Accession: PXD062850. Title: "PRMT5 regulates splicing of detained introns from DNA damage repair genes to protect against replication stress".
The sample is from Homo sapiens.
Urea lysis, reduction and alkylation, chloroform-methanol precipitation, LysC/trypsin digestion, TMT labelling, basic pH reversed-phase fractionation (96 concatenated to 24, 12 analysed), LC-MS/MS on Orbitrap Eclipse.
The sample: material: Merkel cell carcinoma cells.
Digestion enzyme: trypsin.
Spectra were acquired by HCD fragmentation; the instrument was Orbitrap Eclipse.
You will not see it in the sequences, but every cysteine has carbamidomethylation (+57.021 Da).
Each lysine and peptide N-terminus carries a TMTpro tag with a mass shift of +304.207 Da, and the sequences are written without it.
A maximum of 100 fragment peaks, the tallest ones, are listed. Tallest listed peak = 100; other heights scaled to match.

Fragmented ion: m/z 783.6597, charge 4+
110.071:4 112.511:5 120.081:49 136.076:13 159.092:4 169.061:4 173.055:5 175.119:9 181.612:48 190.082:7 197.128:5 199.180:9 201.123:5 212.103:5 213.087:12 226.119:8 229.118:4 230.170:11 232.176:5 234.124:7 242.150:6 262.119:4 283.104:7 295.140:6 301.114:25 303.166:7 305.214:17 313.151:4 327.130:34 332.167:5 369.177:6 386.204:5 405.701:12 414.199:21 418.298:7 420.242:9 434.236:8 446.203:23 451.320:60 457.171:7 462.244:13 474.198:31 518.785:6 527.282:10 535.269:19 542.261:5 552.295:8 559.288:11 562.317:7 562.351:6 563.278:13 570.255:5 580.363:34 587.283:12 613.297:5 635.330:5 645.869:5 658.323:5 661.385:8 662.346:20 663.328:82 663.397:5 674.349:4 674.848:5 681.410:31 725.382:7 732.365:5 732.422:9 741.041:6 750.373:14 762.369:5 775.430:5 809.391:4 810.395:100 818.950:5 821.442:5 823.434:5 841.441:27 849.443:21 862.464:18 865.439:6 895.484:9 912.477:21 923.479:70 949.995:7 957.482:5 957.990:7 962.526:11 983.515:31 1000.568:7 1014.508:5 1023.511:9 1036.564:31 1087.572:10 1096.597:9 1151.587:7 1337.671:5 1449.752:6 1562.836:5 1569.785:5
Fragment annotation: 451.320 y(1) +K, 580.363 y(2) +E, 681.410 y(3) +T, 841.441 y(4) +C, 912.477 y(5) +A, 983.515 y(6) +A, 1096.597 y(7) +I, 1569.785 y(11), 420.242 b(1) +D, 535.269 b(2) +D, 663.328 b(3) +Q, 810.395 b(4) +F, 923.479 b(5) +L, 1036.564 b(6) +L, 1151.587 b(7) +D, 1449.752 b(10) +GQL, 1562.836 b(11) +L, 562.351 y(2)-H2O, 663.397 y(3)-H2O, 823.434 y(4)-H2O, 635.330 a(3), 895.484 a(5), 173.055 internal DG, 201.123 internal LD-CO, 213.087 internal PD, 229.118 internal LD, 234.124 internal NF-CO, 242.150 internal QL, 262.119 internal NF, 301.114 internal DGQ, 327.130 internal PDN, 414.199 internal LDGQ, 474.198 internal PDNF, 587.283 internal PDNFI, 658.323 internal PDNFIA, 120.081 immonium F, 305.214 cleaved tag
Best candidate: DDQFLLDGQLLPDNFIAACTEK
Match probability: 0.99
Could also be: none in contention
Mods: only the fixed ones; Monoisotopic mass: 3130.6142 Da; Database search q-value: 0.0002; Species: Homo sapiens; Neutral mass: 3130.610 Da; Order taken from the database: G8-L10, P12-F15